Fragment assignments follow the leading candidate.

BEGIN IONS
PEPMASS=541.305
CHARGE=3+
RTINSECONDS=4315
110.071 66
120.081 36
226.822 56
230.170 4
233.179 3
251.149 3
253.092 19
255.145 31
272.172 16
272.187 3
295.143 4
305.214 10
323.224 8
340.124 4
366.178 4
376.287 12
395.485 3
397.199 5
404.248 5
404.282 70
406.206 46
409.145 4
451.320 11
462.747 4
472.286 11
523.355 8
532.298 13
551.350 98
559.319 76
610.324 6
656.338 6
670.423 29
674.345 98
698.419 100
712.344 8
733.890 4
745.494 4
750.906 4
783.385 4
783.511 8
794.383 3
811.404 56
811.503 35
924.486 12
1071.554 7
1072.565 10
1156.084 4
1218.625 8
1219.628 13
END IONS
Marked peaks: y2+ +PR 272.172, y4+ +SL 472.286, y5+ +S 559.319, y6+ +D 674.345, y7+ +H 811.404, y7++ 406.206, y8+ +I 924.486, y8++ 462.747, y9+ +F 1071.554, y10+ +F 1218.625, b1+ +[TMTpro]-V 404.282, b2+ +F 551.350, b3+ +F 698.419, b4+ +I 811.503, b6++ +HD 532.298, y2-NH3+ 255.145, y6-H2O+ 656.338, y7-NH3+ 794.383, y7-H2O++ 397.199, b8-H2O++ 610.324, a1+ 376.287, a2+ 523.355, a3+ 670.423, a4+ 783.511, int. IH 251.149, int. HD 253.092, int. FF 295.143, int. HDS 340.124, int. IHD 366.178, H immonium 110.071, F immonium 120.081, whole tag 305.214
Rank 1: [TMTpro]-VFFIHDSSLPR
How sure: 99%
Cleavages seen: 8 of 10
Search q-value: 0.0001
Protein match: Peptidase, M16 family (Bd1078, Q6MNZ4)

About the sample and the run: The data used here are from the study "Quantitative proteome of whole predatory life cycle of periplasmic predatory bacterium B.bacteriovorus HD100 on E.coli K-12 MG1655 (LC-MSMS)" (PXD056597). The sample was prepared from Bdellovibrio bacteriovorus HD100. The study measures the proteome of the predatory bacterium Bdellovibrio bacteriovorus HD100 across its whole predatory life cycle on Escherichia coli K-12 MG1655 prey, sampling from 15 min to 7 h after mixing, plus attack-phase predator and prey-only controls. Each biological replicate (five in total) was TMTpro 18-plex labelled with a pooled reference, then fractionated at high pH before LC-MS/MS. Experimental condition: strain: HD100 and K-12 MG1655; material: cell pellet; genotype: wild type; medium: Ca/HEPES buffer. Proteins were digested with trypsin. Measurements were performed with Orbitrap Fusion Lumos as the instrument.